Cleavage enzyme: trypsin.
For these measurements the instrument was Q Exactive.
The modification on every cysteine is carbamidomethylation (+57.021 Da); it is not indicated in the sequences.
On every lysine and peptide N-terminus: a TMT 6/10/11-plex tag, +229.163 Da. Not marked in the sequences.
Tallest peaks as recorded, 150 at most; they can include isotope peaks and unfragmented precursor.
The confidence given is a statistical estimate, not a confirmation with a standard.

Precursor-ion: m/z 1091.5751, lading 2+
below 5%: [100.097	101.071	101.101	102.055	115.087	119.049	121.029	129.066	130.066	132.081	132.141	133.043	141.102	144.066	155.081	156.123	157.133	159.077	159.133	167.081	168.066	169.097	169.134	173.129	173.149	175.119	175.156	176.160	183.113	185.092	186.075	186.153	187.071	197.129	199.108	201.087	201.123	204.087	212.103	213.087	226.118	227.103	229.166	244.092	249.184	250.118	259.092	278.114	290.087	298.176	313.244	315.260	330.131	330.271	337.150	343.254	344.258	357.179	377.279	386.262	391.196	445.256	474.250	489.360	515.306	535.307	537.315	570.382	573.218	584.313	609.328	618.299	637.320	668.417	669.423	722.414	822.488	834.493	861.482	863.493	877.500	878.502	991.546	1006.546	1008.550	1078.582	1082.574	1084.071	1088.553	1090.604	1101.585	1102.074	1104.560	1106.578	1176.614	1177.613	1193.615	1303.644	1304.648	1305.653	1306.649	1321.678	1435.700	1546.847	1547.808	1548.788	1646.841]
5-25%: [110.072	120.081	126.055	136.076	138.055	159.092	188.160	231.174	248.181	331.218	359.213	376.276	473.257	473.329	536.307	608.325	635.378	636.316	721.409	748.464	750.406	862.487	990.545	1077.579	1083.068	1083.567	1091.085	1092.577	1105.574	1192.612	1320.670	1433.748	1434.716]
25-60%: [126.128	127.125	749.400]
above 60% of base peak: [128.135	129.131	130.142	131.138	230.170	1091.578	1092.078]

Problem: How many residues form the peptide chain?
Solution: 14 residues in total.

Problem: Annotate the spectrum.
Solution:
101.071 imm Q
102.055 imm E
126.128 reporter
127.125 reporter
128.135 reporter
129.131 reporter
130.142 reporter
131.138 reporter
132.141 reporter isotope
133.043 imm C(cam)
136.076 imm Y
159.077 internal-DA-CO
187.071 internal-DA
201.087 internal-AE
230.170 cleaved tag
231.174 cleaved tag isotope
244.092 internal-QD
250.118 internal-NY-CO
259.092 internal-EE
278.114 internal-NY
330.131 internal-AEE
331.218 a1
357.179 internal-IQD
359.213 b1
376.276 y1
377.279 y1 isotope
391.196 internal-NYL
445.256 a2
473.257 b2
536.307 y2
537.315 y2 isotope
608.325 a3
609.328 a3 isotope
618.299 b3-H2O
635.378 y3
636.316 b3
637.320 b3 isotope
721.409 a4
722.414 a4 isotope
748.464 y4
749.400 b4
750.406 b4 isotope
834.493 a5
862.487 b5
863.493 b5 isotope
877.500 y5
878.502 y5 isotope
990.545 b6
991.546 b6 isotope
1006.546 y6
1077.579 y7
1078.582 y7 isotope
1082.574 precursor-H2O++
1083.068 precursor-NH3++
1083.567 precursor-NH3++ isotope
1084.071 precursor-NH3++ 2nd isotope
1088.553 b7-NH3
1091.578 precursor++
1092.078 precursor++ isotope
1092.577 precursor++ 2nd isotope
1105.574 b7
1106.578 b7 isotope
1176.614 b8
1177.613 b8 isotope
1192.612 y8
1193.615 y8 isotope
1303.644 y9-NH3
1304.648 y9-NH3 isotope
1305.653 b9
1306.649 b9 isotope
1320.670 y9
1321.678 y9 isotope
1433.748 y10
1434.716 b10
1546.847 y11
1646.841 b12

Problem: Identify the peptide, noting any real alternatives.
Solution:
- ENYLIQDAEEIVCK (prob. 99%)

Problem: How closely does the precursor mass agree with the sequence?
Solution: With a calculated m/z of 1091.5769, the error comes to -1.7 ppm.